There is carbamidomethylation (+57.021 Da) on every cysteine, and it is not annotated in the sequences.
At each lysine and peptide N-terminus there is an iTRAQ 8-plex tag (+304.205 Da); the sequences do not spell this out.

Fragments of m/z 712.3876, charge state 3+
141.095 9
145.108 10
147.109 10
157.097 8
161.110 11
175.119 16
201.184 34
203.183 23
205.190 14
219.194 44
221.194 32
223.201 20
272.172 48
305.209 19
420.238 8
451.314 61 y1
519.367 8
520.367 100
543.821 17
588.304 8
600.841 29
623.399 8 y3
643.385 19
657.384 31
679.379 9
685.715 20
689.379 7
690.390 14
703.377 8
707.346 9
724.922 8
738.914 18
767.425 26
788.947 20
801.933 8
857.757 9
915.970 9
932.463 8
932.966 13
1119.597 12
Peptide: AM[Oxidation]LEQAQTFTATAK (55%) / another sequence or form (45%)
Precursor neutral mass: 2134.141 Da

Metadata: Sample origin: Phaeodactylum tricornutum. Sample conditions: material: cells. Proteins were proteolysed with trypsin. Measurements were performed with LTQ Orbitrap Velos as the instrument.